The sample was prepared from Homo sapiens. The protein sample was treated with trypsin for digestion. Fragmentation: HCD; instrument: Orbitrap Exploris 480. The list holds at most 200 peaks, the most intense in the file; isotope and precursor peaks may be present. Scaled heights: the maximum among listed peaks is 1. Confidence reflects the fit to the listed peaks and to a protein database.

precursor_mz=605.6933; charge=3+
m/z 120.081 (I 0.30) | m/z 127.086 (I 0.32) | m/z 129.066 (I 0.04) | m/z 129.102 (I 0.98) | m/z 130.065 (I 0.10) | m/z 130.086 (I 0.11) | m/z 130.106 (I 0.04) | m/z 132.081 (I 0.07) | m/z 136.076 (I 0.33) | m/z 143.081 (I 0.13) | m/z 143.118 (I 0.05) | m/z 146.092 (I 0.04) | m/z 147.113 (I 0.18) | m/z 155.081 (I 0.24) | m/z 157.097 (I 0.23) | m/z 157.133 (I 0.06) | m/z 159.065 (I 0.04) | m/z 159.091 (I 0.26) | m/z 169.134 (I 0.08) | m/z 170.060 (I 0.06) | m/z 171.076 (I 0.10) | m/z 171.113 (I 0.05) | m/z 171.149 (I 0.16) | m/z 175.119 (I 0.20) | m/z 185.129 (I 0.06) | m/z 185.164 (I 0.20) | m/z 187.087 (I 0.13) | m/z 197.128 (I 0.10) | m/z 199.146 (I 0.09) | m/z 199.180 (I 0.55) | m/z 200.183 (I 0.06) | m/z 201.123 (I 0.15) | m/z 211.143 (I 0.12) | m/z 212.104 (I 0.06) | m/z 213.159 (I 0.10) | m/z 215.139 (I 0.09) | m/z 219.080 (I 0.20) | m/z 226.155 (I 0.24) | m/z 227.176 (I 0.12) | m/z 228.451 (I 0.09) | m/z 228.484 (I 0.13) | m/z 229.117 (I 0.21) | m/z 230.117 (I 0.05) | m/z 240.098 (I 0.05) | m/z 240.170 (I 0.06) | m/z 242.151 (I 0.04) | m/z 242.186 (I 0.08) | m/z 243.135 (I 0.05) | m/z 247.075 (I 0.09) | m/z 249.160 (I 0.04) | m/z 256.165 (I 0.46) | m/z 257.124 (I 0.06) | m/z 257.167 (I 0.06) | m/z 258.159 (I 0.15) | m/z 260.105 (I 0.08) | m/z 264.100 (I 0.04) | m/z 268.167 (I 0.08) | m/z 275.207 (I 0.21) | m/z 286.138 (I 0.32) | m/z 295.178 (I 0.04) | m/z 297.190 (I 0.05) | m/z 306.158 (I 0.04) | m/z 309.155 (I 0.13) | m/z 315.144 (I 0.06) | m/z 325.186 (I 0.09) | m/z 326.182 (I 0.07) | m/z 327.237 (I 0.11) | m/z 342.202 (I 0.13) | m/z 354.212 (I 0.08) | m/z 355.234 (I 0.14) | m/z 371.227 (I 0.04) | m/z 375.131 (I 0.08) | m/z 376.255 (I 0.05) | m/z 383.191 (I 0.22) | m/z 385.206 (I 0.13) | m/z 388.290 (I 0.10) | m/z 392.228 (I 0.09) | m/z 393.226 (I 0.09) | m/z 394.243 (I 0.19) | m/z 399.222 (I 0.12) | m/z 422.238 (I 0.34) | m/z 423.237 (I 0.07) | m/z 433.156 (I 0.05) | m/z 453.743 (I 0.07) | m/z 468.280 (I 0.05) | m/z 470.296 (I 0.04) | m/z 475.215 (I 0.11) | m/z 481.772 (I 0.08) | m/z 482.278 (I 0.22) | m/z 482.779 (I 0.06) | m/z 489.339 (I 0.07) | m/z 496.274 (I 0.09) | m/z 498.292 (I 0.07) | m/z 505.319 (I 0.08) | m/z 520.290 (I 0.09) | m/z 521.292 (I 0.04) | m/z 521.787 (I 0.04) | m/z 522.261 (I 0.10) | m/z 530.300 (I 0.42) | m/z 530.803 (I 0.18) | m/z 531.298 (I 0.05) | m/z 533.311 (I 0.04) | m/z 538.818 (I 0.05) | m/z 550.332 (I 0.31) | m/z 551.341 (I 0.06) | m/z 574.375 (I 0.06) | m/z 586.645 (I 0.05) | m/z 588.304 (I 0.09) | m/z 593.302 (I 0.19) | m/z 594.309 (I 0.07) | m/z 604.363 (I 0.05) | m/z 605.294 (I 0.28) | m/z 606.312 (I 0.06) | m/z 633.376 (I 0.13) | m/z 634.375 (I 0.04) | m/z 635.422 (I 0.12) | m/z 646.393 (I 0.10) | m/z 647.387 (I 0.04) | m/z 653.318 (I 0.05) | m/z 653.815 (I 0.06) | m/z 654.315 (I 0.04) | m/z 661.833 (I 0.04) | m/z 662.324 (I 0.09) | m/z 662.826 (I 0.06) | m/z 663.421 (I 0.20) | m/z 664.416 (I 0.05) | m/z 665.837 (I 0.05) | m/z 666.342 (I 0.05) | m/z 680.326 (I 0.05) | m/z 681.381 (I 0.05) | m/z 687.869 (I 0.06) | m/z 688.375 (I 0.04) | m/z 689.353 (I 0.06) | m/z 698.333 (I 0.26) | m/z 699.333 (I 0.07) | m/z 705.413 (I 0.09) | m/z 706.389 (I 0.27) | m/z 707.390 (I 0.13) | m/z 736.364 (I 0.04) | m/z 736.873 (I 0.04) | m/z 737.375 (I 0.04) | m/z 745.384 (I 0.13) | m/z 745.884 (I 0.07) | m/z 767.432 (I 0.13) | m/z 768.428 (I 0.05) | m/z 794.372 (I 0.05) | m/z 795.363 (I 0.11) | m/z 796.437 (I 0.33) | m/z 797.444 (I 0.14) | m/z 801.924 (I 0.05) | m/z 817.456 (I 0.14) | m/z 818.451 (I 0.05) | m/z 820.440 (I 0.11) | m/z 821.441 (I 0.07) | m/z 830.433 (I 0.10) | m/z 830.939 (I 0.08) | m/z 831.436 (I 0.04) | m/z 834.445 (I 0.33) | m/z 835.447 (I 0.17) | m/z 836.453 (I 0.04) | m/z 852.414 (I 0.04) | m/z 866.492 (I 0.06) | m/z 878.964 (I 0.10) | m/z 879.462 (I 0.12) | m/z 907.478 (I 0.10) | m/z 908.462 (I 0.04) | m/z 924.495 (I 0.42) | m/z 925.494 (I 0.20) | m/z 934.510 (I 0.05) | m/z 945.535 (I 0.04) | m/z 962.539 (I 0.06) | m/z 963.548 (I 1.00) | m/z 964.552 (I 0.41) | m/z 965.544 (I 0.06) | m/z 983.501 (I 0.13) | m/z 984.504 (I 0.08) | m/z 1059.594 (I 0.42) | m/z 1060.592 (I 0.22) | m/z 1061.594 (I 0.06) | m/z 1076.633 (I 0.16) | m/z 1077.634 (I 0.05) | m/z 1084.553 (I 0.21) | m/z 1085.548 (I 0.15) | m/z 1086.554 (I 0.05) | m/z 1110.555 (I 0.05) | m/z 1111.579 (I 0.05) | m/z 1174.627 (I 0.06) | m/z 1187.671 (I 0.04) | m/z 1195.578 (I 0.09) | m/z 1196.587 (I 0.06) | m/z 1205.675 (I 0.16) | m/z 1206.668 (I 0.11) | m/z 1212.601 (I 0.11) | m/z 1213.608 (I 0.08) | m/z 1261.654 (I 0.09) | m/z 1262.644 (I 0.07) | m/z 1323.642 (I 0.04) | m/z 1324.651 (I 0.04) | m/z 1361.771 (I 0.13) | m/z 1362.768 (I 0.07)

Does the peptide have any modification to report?
No modification to report.

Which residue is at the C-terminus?
It is lysine (K).

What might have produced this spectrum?
- AAIVVGVELPVYDITKK (confident, 99%)

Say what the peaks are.
- y(1)-H2O, 129.102
- y(1)-NH3, 130.086
- y(1)-H2O+i, 130.106
- Y immonium, 136.076
- b(2), 143.081
- y(1), 147.113
- b(3), 256.165
- b(3)+i, 257.167
- y(2), 275.207
- internal GVE, 286.138
- a(4), 327.237
- internal VEL, 342.202
- b(4), 355.234
- y(3), 376.255
- internal VGVE, 385.206
- internal GVEL, 399.222
- internal PVYD, 475.215
- y(8)^2, 482.278
- y(8)^2+i, 482.779
- y(4), 489.339
- y(9)^2, 538.818
- internal PVYDI, 588.304
- y(12)^2, 681.381
- internal PVYDIT, 689.353
- y(6), 767.432
- y(6)+i, 768.428
- y(7), 866.492
- y(8)-H2O, 945.535
- y(8), 963.548
- y(8)+i, 964.552
- y(9), 1076.633
- y(9)+i, 1077.634
- y(10)-H2O, 1187.671
- y(10), 1205.675
- y(10)+i, 1206.668
- y(12), 1361.771
- y(12)+i, 1362.768
Apparently also in the isolation window: KLPPGGIPGIDLSDPKQLAEFAR, 4+, precursor 605.59. Ions: y(1) 175.119, b(2) 242.186, y(3) 393.226, b(6) 550.332, y(5) 593.302, b(7) 663.421, y(6) 706.389, y(7) 834.445, y(8) 962.539, y(9) 1059.594, y(10) 1174.627, y(11) 1261.654